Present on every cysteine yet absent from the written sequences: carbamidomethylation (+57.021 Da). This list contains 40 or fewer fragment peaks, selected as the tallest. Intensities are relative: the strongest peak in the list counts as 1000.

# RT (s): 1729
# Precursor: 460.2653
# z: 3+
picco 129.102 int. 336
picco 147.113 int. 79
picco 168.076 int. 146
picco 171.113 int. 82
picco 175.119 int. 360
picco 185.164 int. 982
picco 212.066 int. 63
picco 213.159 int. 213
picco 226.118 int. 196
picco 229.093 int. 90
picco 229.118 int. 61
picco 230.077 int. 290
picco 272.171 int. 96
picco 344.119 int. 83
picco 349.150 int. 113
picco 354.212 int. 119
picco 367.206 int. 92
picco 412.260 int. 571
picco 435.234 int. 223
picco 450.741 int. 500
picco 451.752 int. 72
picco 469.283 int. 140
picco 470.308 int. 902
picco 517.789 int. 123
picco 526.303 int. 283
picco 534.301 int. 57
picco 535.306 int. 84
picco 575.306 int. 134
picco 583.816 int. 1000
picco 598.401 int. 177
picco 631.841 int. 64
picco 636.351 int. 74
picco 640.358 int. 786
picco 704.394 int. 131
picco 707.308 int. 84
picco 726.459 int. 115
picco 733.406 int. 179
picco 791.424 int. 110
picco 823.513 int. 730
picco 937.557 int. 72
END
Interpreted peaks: 175.119 [y1], 185.164 [a2], 213.159 [b2], 226.118 [int(PQ)], 229.093 [int(NN)], 229.118 [int(LD)], 230.077 [int(DN)], 344.119 [int(DNN)], 354.212 [int(PQK)], 412.260 [y7++], 469.283 [y8++], 470.308 [y4], 517.789 [y9-NH3++], 526.303 [y9++], 575.306 [y10-NH3++], 583.816 [y10++], 598.401 [y5], 631.841 [y11-NH3++], 640.358 [y11++], 726.459 [y6], 823.513 [y7], 937.557 [y8]
Likeliest peptide: VLDNNPQKPVVR
Probability correct: 99%
Modified residues: none
Elemental formula: C60H103N19O18
Calculated mass: 1377.7728 Da
Explained intensity: 75%
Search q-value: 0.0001
Precursor neutral mass: 1377.774 Da

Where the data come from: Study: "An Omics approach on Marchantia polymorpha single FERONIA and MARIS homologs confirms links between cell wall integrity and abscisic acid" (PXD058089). The sample originates from Marchantia polymorpha. Experimental condition: run type: fraction series; material: thallus with rhizoids; pooled conditions: Tak-1, Tak-2, Mpfer-1, Mpmri-1; extract: strong cation exchange fractionation; fraction: SCX fraction 7. Proteins were digested with trypsin. Spectra were recorded on Q Exactive Plus using HCD fragmentation.